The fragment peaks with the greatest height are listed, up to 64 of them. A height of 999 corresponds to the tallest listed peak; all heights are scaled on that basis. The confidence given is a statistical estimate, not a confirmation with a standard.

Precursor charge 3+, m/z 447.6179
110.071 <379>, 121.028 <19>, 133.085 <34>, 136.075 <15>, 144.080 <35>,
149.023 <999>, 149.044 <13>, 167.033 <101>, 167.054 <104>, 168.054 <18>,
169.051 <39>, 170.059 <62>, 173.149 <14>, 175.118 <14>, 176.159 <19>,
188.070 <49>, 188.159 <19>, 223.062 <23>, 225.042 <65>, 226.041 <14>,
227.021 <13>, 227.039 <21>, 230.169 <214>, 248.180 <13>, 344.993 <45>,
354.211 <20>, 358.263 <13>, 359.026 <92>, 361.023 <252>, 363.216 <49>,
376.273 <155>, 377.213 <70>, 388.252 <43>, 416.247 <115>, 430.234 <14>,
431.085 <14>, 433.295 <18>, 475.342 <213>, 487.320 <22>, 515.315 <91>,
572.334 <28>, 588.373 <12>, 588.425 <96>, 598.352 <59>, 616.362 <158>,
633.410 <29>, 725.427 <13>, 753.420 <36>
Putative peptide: (tmt)-WVTHLVK(tmt) [firm]
Mods: a TMT 6/10/11-plex tag on the N-terminus and a TMT 6/10/11-plex tag on K7 | Molecular formula: C59[13C]8H107N13[15N]2O13 | Calculated monoisotopic mass: 1339.8382 Da | Mass error: -4.7 ppm | Backbone bonds with an ion: 6 of 6 | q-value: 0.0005
Fragment assignments: 376.27 y1, 475.34 y2, 588.43 y3, 416.25 b1, 515.32 b2, 616.36 b3, 753.42 b4, 377.21 b4++, 358.26 y1-H2O, 598.35 b3-H2O, 388.25 a1, 487.32 a2, 588.37 a3, 725.43 a4, 110.07 immonium H, 230.17 intact tag

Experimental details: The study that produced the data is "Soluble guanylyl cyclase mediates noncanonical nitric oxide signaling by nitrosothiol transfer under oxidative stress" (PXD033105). The study covers Mus musculus and Rattus norvegicus. The study asks how soluble guanylyl cyclase (GC1) alpha subunit transfers nitrosothiols to other proteins (transnitrosation) under oxidative stress, including to oxidized thioredoxin 1 and RhoA. Cysteine S-nitrosation targets were identified by TMT-labelled quantitative proteomics with biotin-switch enrichment of modified peptides. The sample was digested using trypsin. Acquired on Q Exactive HF.